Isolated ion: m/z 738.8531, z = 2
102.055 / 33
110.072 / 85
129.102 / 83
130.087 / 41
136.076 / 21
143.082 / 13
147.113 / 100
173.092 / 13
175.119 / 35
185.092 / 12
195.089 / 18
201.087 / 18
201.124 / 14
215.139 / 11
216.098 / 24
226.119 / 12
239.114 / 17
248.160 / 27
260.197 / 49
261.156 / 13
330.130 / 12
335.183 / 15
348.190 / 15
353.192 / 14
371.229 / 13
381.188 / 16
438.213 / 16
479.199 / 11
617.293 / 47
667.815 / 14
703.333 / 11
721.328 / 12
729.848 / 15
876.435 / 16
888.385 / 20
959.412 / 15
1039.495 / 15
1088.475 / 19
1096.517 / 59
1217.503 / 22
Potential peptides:
1. AATHGYSAEAEELK (confidence 99%)
PTMs: none
Matched intensity: 78%
Source protein: Coatomer subunit alpha (copa-1, Q9N4H7)
Residues: 766-779
Organism: Caenorhabditis elegans
Neutral mass: 1475.692 Da
Residues the ladder does not order: S7-E9, A10-E12
Fragment annotation:
imm. E: 102.055
imm. H: 110.072
y1-H2O: 129.102
y1-NH3: 130.087
imm. Y: 136.076
b2: 143.082
y1: 147.113
internal-AT: 173.092
internal-HG: 195.089
internal-AE: 201.087
b3-H2O: 226.119
internal-TH: 239.114
y2: 260.197
internal-EAE: 330.130
a4: 353.192
y3-H2O: 371.229
b4: 381.188
b5: 438.213
y11++: 617.293
y12++: 667.815
y13++: 703.333
p-H2O++: 729.848
y8: 876.435
b9: 888.385
y9: 1039.495
y10: 1096.517
b12: 1217.503

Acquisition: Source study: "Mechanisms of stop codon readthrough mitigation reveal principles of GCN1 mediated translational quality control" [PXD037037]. Species in the dataset: Caenorhabditis elegans and Homo sapiens. Proteolysis: trypsin. The mass spectrometer used was Q Exactive HF, with HCD as the fragmentation method.